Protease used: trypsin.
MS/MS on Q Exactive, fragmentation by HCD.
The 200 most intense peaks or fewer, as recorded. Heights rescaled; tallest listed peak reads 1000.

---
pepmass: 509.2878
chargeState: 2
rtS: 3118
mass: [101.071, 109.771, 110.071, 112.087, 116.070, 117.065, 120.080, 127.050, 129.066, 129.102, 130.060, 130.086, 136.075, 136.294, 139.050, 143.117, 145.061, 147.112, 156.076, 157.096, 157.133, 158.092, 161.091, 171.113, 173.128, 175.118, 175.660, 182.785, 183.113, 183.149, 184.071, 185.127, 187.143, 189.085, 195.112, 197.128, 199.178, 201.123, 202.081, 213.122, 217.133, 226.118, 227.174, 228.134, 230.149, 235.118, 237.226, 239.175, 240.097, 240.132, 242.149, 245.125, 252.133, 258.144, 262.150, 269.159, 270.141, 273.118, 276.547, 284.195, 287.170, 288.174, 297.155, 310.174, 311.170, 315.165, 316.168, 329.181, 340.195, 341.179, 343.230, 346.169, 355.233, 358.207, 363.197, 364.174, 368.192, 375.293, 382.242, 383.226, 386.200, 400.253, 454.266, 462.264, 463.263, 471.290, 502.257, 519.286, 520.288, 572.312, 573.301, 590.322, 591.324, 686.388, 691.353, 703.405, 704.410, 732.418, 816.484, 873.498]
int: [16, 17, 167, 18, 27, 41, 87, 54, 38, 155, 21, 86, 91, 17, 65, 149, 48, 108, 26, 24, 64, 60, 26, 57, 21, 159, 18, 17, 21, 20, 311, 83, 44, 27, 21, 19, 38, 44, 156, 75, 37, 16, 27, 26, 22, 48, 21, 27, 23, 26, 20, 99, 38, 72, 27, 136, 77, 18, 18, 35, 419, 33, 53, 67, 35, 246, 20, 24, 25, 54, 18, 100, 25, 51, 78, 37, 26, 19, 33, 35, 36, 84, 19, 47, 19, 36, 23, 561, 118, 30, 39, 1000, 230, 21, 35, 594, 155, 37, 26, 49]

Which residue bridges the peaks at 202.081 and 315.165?
Taking the difference yields 113.084, in agreement with leucine or isoleucine (L/I), residue mass 113.084.

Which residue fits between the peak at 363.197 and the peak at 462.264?
The peaks are 99.067 apart, matching valine (V) with residue mass 99.068.

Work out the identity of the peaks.
175.118 y(1), 262.150 y(2), 363.197 y(3), 462.264 y(4), 519.286 y(5), 590.322 y(6), 703.405 y(7), 816.484 y(8), 145.061 b(2), 202.081 b(3), 315.165 b(4), 158.092 y(1)-NH3, 245.125 y(2)-NH3, 346.169 y(3)-NH3, 502.257 y(5)-NH3, 572.312 y(6)-H2O, 573.301 y(6)-NH3, 127.050 b(2)-H2O, 184.071 b(3)-H2O, 297.155 b(4)-H2O, 117.065 a(2), 287.170 a(4), 101.071 internal AG-CO, 129.066 internal AG, 129.102 internal GV-CO, 143.117 internal GL-CO, 157.096 internal GV, 157.133 internal IA-CO, 161.091 internal TS-CO, 171.113 internal GL, 173.128 internal VT-CO, 183.113 internal VT-H2O, 185.127 internal IA, 189.085 internal TS, 199.178 internal LI-CO, 201.123 internal VT, 227.174 internal LI, 228.134 internal AGV, 240.132 internal SGL-H2O, 242.149 internal IAG, 258.144 internal SGL, 284.195 internal GLI, 329.181 internal AGVT, 355.233 internal GLIA, 112.087 imm. R-NH3, 288.174 a(4) iso1, 316.168 b(4) iso1, 520.288 y(5) iso1, 591.324 y(6) iso1, 704.410 y(7) iso1

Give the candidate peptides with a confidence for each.
GSGLIAGVTSR [high]